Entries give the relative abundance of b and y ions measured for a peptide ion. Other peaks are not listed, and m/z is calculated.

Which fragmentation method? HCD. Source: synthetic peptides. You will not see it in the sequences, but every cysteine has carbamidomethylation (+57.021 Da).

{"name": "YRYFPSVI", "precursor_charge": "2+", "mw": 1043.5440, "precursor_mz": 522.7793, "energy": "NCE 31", "peaks": {"814.388": [100.0, "b6"], "132.102": [49.3, "y1"], "913.457": [48.0, "b7"], "630.303": [43.8, "b4"], "231.170": [15.1, "y2"], "483.235": [6.1, "b3"], "364.182": [5.6, "b5++"], "320.172": [5.2, "b2"], "415.255": [4.7, "y4"], "407.698": [4.4, "b6++"], "727.356": [1.8, "b5"], "315.655": [1.7, "b4++"]}}

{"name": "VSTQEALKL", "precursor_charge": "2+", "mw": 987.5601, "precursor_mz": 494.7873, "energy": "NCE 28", "peaks": {"889.499": [100.0, "y8"], "802.467": [79.3, "y7"], "187.108": [49.7, "b2"], "260.197": [49.6, "y2"], "573.361": [42.8, "y5"], "701.419": [29.6, "y6"], "401.737": [25.5, "y7++"], "444.318": [20.9, "y4"], "132.102": [13.8, "y1"], "373.281": [13.0, "y3"], "729.378": [7.8, "b7"], "616.294": [7.7, "b6"], "351.213": [7.3, "y6++"], "445.253": [4.3, "y8++"], "545.257": [3.7, "b5"], "416.214": [2.7, "b4"], "429.240": [1.5, "b8++"], "857.473": [1.3, "b8"], "288.155": [0.6, "b3"]}}

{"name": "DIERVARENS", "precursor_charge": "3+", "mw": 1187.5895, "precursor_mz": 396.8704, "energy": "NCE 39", "peaks": {"480.746": [100.0, "y8++"], "106.050": [45.2, "y1"], "576.274": [31.3, "y5"], "416.225": [31.1, "y7++"], "675.342": [30.7, "y6"], "485.259": [17.3, "b8++"], "229.118": [9.4, "b2"], "514.262": [7.2, "b4"], "505.237": [6.0, "y4"], "537.289": [5.0, "y9++"]}}

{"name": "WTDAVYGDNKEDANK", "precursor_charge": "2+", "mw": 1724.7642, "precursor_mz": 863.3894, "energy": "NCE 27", "peaks": {"1153.512": [100.0, "y10"], "990.449": [55.0, "y9"], "474.198": [31.8, "b4"], "719.826": [30.0, "y13++"], "573.267": [23.2, "b5"], "1252.580": [22.4, "y11"], "770.350": [19.2, "y14++"], "403.161": [18.7, "b3"], "1438.645": [18.2, "y13"], "662.312": [16.4, "y12++"], "332.193": [13.2, "y3"], "818.400": [12.8, "y7"], "288.134": [12.2, "b2"], "447.220": [9.1, "y4"], "1323.618": [9.0, "y12"], "261.156": [8.6, "y2"], "736.330": [7.8, "b6"], "1394.586": [7.5, "b12"], "933.427": [7.5, "y8"], "576.262": [7.1, "y5"], "147.113": [6.9, "y1"], "577.260": [6.8, "y10++"], "626.794": [4.9, "y11++"], "1465.623": [4.8, "b13"], "1579.666": [4.7, "b14"], "1279.559": [3.9, "b11"], "704.357": [3.8, "y6"], "1539.692": [2.2, "y14"], "908.378": [2.0, "b8"]}}

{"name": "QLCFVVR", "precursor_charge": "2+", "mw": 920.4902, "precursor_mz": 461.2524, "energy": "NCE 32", "peaks": {"680.355": [100.0, "y5"], "520.324": [59.7, "y4"], "175.119": [53.3, "y1"], "373.256": [42.7, "y3"], "274.187": [35.0, "y2"], "793.439": [9.3, "y6"], "340.681": [9.1, "y5++"], "242.150": [7.4, "b2"], "402.181": [2.6, "b3"], "397.223": [2.5, "y6++"]}}

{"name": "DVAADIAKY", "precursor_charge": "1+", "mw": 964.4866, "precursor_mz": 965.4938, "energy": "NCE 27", "peaks": {"472.204": [100.0, "b5"], "585.288": [66.1, "b6"], "656.325": [37.9, "b7"], "381.213": [34.4, "y3"], "310.176": [29.4, "y2"], "286.140": [26.7, "b3"], "357.177": [24.7, "b4"], "494.297": [22.3, "y4"], "215.103": [14.5, "b2"], "751.398": [13.9, "y7"], "609.324": [13.6, "y5"], "680.361": [10.1, "y6"], "850.467": [7.5, "y8"], "784.420": [5.9, "b8"]}}

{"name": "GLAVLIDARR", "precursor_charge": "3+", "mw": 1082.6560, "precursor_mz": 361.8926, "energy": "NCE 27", "peaks": {"457.283": [100.0, "y8++"], "372.230": [30.0, "y6++"], "421.764": [28.8, "y7++"], "171.113": [24.3, "b2"], "201.632": [16.9, "y3++"], "175.119": [8.2, "y1"], "315.688": [5.4, "y5++"], "402.257": [4.8, "y3"], "242.150": [4.6, "b3"], "517.284": [4.1, "y4"], "630.368": [2.8, "y5"], "743.452": [1.7, "y6"], "259.146": [1.6, "y4++"], "341.218": [0.4, "b4"], "331.220": [0.3, "y2"], "513.825": [0.2, "y9++"], "454.302": [0.1, "b5"], "842.521": [0.1, "y7"]}}

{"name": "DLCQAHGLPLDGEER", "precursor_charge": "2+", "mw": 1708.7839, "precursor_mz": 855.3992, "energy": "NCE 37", "peaks": {"490.226": [100.0, "y4"], "815.389": [93.4, "y7"], "175.119": [71.7, "y1"], "985.495": [70.5, "y9"], "1122.554": [37.5, "y10"], "304.162": [37.2, "y2"], "229.118": [29.3, "b2"], "1193.591": [28.0, "y11"], "389.149": [22.6, "b3"], "782.325": [20.9, "b7"], "588.245": [16.3, "b5"]}}

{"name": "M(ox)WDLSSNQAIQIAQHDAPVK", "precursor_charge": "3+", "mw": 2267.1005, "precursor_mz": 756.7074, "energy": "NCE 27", "peaks": {"968.000": [100.0, "y18++"], "853.945": [92.0, "y16++"], "910.487": [49.7, "y17++"], "449.149": [48.9, "b3"], "334.122": [45.1, "b2"], "865.453": [41.7, "y8"], "810.429": [38.5, "y15++"], "1106.595": [31.0, "y10"], "414.271": [24.8, "y4"], "562.233": [23.5, "b4"], "343.234": [22.2, "y3"], "978.537": [21.8, "y9"], "1061.040": [16.7, "y19++"], "666.357": [14.1, "y6"], "794.416": [13.6, "y7"], "766.913": [13.1, "y14++"], "1219.679": [12.3, "y11"], "147.113": [11.0, "y1"], "1049.436": [10.9, "b9"], "610.343": [8.6, "y11++"], "529.298": [7.9, "y5"], "645.862": [7.4, "y12++"], "553.801": [6.8, "y10++"], "709.891": [6.8, "y13++"], "649.265": [6.0, "b5"], "1290.716": [5.9, "y12"], "433.230": [4.9, "y8++"], "489.772": [3.5, "y9++"], "1162.520": [2.3, "b10"], "850.340": [1.8, "b7"]}}

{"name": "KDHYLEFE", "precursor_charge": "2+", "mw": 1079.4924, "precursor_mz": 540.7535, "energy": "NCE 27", "peaks": {"295.129": [100.0, "y2"], "467.227": [84.3, "b7++"], "786.378": [76.4, "b6"], "148.060": [72.0, "y1"], "393.693": [32.3, "b6++"], "933.446": [26.8, "b7"], "657.336": [25.0, "b5"], "544.251": [18.2, "b4"], "381.188": [16.2, "b3"], "424.171": [6.5, "y3"], "244.129": [4.8, "b2"], "329.171": [4.0, "b5++"], "537.255": [3.8, "y4"], "700.319": [2.6, "y5"], "837.378": [2.2, "y6"], "952.405": [1.2, "y7"], "272.629": [0.6, "b4++"]}}

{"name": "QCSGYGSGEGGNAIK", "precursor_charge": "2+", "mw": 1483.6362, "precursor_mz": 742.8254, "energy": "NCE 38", "peaks": {"889.437": [100.0, "y10"], "559.320": [64.4, "y6"], "147.113": [43.5, "y1"], "745.384": [38.5, "y8"], "289.096": [38.1, "b2"], "1196.554": [29.9, "y13"], "260.197": [25.5, "y2"], "832.416": [24.8, "y9"], "331.234": [19.3, "y3"], "1109.522": [16.2, "y12"], "445.277": [15.6, "y4"], "1052.501": [12.1, "y11"], "688.362": [10.3, "y7"]}}

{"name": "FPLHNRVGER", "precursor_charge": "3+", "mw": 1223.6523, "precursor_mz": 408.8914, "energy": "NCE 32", "peaks": {"490.773": [100.0, "y8++"], "434.231": [98.1, "y7++"], "539.299": [81.5, "y9++"], "175.119": [26.1, "y1"], "365.701": [17.3, "y6++"], "460.251": [7.2, "y4"], "361.183": [5.1, "y3"], "245.128": [4.5, "b2"], "461.256": [3.0, "b8++"], "921.505": [1.7, "b8"], "730.395": [1.3, "y6"], "308.680": [1.1, "y5++"], "616.353": [0.4, "y5"], "181.095": [0.3, "y3++"]}}